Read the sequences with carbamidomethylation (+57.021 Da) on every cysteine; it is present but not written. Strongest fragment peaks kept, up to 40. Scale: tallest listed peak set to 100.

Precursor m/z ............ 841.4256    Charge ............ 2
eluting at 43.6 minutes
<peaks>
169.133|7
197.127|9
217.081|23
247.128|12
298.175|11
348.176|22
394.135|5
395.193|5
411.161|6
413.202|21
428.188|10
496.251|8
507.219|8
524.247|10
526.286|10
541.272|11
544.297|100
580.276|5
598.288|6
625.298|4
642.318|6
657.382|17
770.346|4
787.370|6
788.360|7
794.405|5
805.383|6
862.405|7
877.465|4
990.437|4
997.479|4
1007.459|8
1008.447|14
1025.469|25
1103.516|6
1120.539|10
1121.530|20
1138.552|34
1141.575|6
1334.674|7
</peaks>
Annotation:
  247.13 y2
  348.18 y3
  544.30 y5
  657.38 y6
  877.47 y8
  1141.58 y10
  428.19 b5
  541.27 b6
  642.32 b7
  805.38 b8
  862.41 b9
  1025.47 b10
  1138.55 b11
  1334.67 b13
  526.29 y5-H2O
  411.16 b5-NH3
  524.25 b6-NH3
  625.30 b7-NH3
  787.37 b8-H2O
  788.36 b8-NH3
  1007.46 b10-H2O
  1008.45 b10-NH3
  1120.54 b11-H2O
  1121.53 b11-NH3
  997.48 a10
  169.13 internal PV-CO
  197.13 internal PV
  217.08 internal TD
  298.18 internal PVT
  413.20 internal PVTD
Putative IDs:
  AGNNAITYGYLPVTDL	99%
Modifications: none | Molecular formula: C76H116N18O25 | Monoisotopic mass: 1680.8359 Da | Precursor mass error: +0.4 ppm | Matched intensity: 89% | From protein: Periplasmic oligopeptide-binding protein (oppA, A0A0D8FXN5) | Protein's organism: Ferrimicrobium acidiphilum | Precursor neutral mass: 1680.837 Da | Cleavage: one end was not made by the enzyme | Residues whose order the peaks leave open: A1-A5, P12-V13, D15-L16

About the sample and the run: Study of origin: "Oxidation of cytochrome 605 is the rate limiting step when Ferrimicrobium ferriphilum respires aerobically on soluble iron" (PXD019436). Sample: Ferrimicrobium acidiphilum DSM 19497. Sample details: strain: DSM 19497; material: cells. The proteins had been digested by trypsin. Fragmentation by HCD; spectra measured on Orbitrap Fusion.